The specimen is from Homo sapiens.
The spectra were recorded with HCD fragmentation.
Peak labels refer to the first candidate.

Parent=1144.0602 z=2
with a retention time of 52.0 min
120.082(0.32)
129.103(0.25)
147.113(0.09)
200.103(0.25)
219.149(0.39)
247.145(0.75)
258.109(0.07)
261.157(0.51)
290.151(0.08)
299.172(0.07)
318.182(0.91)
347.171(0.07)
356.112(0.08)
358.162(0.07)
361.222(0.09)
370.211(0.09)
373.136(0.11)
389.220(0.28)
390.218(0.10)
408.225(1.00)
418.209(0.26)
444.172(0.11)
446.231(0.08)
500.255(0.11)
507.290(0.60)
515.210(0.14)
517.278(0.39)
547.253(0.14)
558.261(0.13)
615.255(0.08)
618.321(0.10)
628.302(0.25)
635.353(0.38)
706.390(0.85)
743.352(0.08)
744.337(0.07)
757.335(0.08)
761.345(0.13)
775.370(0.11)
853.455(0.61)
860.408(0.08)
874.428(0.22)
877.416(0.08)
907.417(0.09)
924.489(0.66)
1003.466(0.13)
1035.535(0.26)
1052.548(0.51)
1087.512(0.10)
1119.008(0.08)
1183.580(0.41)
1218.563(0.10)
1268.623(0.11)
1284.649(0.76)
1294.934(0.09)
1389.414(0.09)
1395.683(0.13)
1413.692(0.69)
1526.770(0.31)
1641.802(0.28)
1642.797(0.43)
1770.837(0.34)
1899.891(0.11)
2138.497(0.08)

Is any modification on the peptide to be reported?
None.

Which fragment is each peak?
147.113: y1 +K | 261.157: y2 +N | 408.225: y3 +F | 507.290: y4 +V | 635.353: y5 +Q | 706.390: y6 +A | 853.455: y7 +F | 924.489: y8 +A | 1052.548: y9 +Q | 1183.580: y10 +M | 1284.649: y11 +T | 1413.692: y12 +E | 1526.770: y13 +L | 1641.802: y14 +D | 1770.837: y15 +E | 247.145: b2 +VF | 318.182: b3 +A | 389.220: b4 +A | 517.278: b5 +Q | 761.345: b7 +ED | 874.428: b8 +L | 1003.466: b9 +E | 129.103: y1-H2O | 618.321: y5-NH3 | 1035.535: y9-NH3 | 1395.683: y12-H2O | 877.416: y15-NH3++ | 500.255: b5-NH3 | 628.302: b6-H2O | 1087.512: b10-NH3 | 219.149: a2 | 361.222: a4 | 200.103: internal AQ | 258.109: internal QE | 290.151: internal FAA | 299.172: internal AQV | 347.171: internal QAF | 358.162: internal EDL | 373.136: internal QED | 418.209: internal FAAQ | 444.172: internal AQED | 120.082: F immonium | 1642.797: y14 isotope

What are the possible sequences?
{"VFAAQEDLETMQAFAQVFNK": "near certain"}

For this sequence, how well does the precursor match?
theoretical_mz=1144.0568; error=+3.0 ppm.

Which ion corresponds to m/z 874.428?
The ion b8 accounts for m/z 874.428: the first 8 residues (VFAAQEDL), charge 1+.

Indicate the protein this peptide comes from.
eIF5-mimic protein 2 (BZW1, Q7L1Q6), residues 97 to 116.